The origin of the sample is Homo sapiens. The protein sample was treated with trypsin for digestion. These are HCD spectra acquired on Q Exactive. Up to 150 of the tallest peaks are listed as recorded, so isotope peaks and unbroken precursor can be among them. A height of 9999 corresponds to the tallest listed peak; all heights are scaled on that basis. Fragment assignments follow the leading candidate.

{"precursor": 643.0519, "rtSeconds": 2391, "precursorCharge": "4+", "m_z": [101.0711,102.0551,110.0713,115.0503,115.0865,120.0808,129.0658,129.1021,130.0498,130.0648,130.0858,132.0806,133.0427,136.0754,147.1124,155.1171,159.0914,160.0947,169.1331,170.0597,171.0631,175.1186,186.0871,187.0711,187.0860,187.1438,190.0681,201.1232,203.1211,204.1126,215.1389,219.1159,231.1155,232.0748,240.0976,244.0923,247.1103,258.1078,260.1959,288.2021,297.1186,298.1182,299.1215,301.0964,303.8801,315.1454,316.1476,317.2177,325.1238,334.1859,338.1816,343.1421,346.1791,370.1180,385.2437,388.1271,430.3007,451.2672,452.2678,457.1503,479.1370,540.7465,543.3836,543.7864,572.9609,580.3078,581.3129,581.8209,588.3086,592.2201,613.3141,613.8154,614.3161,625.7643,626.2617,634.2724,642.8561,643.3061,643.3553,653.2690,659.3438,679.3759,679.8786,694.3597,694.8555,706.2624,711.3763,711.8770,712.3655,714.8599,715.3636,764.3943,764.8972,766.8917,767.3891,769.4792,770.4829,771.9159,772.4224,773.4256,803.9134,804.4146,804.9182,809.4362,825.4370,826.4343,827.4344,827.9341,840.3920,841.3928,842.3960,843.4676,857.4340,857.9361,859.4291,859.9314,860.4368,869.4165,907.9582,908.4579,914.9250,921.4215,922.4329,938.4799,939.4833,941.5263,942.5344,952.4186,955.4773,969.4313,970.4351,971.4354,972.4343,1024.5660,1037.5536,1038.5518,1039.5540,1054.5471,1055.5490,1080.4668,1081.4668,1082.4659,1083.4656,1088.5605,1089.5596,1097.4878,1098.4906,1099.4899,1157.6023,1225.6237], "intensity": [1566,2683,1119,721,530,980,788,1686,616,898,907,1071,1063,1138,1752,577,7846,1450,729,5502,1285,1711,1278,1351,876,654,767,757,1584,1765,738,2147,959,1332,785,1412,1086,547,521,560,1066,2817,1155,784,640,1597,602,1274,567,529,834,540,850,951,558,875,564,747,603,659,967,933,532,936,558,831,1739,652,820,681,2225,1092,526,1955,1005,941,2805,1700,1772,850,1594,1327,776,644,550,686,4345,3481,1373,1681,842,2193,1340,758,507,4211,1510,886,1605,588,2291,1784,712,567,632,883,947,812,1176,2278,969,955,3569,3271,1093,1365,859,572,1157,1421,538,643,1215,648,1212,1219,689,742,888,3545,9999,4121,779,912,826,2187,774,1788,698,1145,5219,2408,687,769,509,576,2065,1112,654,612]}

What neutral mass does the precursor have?
That works out to 2568.178 Da: (m/z − 1.00728) × 4.

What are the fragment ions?
- 147.1124: y1 +K
- 260.1959: y2 +I
- 317.2177: y3 +G
- 430.3007: y4 +L
- 543.3836: y5 +L
- 769.4792: y7 +PE
- 385.2437: y7^2+
- 941.5263: y9 +GD
- 1088.5605: y10 +M[+15.9949]
- 1225.6237: y11 +H
- 613.3141: y11^2+
- 711.3763: y13^2+ +PV
- 803.9134: y15^2+ +GQ
- 232.0748: b2 +AC[+57.0215]
- 479.1370: b4 +C[+57.0215]S
- 592.2201: b5 +L
- 706.2624: b7 +GG
- 129.1021: y1-18
- 130.0858: y1-17
- 1024.5660: y10-64
- 581.3129: y11-64^2+
- 679.3759: y13-64^2+
- 766.8917: y14-17^2+
- 771.9159: y15-64^2+
- 859.4291: y16-17^2+
- 101.0711: imm. Q
- 102.0551: imm. E
- 110.0713: imm. H
- 133.0427: imm. C(cam)
- 613.8154: y11^2+ M+1
- 614.3161: y11^2+ M+2
- 679.8786: y13-64^2+ M+1
- 711.8770: y13^2+ M+1
- 767.3891: y14-17^2+ M+1
- 770.4829: y7 M+1
- 772.4224: y15-64^2+ M+1
- 804.4146: y15^2+ M+1
- 804.9182: y15^2+ M+2
- 859.9314: y16-17^2+ M+1
- 860.4368: y16-17^2+ M+2
- 942.5344: y9 M+1
- 1089.5596: y10 M+1

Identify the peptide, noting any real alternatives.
{"AC[+57.0215]C[+57.0215]SLGGEQGQPVHM[+15.9949]GDPELLGIK": 0.99}
Likely co-fragmented peptide: WQEEMELYR/2 at m/z 642.29, with y1 175.1186, b2 315.1454, y2 338.1816, y3 451.2672, y4 580.3078, y6 840.3920, y7 969.4313, y8 1097.4878